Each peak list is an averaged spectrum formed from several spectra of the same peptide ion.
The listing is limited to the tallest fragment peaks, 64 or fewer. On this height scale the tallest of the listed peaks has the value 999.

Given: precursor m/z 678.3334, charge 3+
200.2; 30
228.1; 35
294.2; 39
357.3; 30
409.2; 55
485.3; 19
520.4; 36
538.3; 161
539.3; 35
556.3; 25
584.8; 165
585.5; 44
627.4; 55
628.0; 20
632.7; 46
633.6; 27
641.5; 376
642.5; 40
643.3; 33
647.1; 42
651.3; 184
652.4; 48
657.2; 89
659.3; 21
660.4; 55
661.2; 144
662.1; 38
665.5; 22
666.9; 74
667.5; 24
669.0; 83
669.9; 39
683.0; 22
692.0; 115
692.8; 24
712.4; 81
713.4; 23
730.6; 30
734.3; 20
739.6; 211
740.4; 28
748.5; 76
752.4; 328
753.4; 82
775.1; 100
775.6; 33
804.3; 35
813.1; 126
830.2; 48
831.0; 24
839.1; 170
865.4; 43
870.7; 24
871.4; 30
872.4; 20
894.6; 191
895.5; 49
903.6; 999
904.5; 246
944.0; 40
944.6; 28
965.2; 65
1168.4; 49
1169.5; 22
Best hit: NIEQARPTEEITIEDM(ox)K - 0.99
Matched intensity: 69%
Cleavages seen: 12 of 16
Source protein: ATP synthase subunit d, mitochondrial (atp7, O94390)
Protein's organism: Schizosaccharomyces pombe
Order not fixed by the main ion series: N1-I2, P7-E10
Assigned peaks: 200.2 (a2); 228.1 (b2); 294.2 (y2); 409.2 (y3); 485.3 (b4); 538.3 (y4 or b5-H2O); 556.3 (b5); 584.8 (b10^2); 641.5 (b11^2); 651.3 (y5); 661.2 (y11^2); 692.0 (b12^2); 712.4 (b6); 713.4 (b6 iso1); 739.6 (y12^2 or b13-H2O^2); 748.5 (b13^2); 752.4 (y6); 753.4 (y6 iso1); 775.1 (y13^2); 813.1 (b14^2); 839.1 (y14^2); 865.4 (y7); 894.6 (y15-H2O^2); 903.6 (y15^2); 944.0 (b16^2)

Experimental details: The sample originates from Schizosaccharomyces pombe. Note that fragmentation was by CID. Fragments were measured at unit resolution, so match them within 0.5 m/z.